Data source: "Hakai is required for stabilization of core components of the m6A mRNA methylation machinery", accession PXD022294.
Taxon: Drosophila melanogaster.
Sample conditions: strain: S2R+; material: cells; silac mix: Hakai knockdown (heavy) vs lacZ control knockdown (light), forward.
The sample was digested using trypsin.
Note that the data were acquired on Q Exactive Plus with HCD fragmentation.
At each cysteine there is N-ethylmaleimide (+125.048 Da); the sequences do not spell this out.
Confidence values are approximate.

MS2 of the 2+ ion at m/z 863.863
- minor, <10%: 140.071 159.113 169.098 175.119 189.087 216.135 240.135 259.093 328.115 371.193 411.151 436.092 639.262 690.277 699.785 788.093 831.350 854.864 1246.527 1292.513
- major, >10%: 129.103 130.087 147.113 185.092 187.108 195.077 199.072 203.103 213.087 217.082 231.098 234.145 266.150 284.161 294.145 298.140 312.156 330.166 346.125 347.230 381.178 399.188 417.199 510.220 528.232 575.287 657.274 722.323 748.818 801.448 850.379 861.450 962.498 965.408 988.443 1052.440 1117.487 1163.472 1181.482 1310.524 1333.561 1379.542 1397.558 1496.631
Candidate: ETVSEESDQM[Oxidation]CLSK (prob. 0.99)
Mods: oxidation on M10
Elemental formula: C68H111N17O31S2
Bonds covered: 12 of 13
Protein's organism: Drosophila melanogaster
Assigned peaks:
y11 1397.558
y8 1052.440
y9 1181.482
b2-H2O 213.087
b3-H2O 312.156
y2 234.145
y10 1310.524
b2 231.098
int(SE-H2O) 199.072
int(SE) 217.082
b4-H2O 399.188
y7 965.408
y11-CH4SO 1333.561
y4 575.287
y6 850.379
int(SEE) 346.125
b5-H2O 528.232
b3 330.166
y8-CH4SO 988.443
y5 722.323
int(VS) 187.108
y1 147.113
y9-CH4SO 1117.487
y1-H2O 129.103
y9-H2O 1163.472
b4 417.199
a2 203.103
y12 1496.631
y12^2 748.818
y11-H2O 1379.542
y1-NH3 130.087
b6-H2O 657.274
y3 347.230
int(VS-H2O) 169.098
int(SEE-H2O) 328.115
int(SE-CO) 189.087
y10-H2O 1292.513
int(EE) 259.093
y10-CH4SO 1246.527
int(VS-CO) 159.113
y11-H2O^2 690.277
y2-H2O 216.135
parent-H2O^2 854.864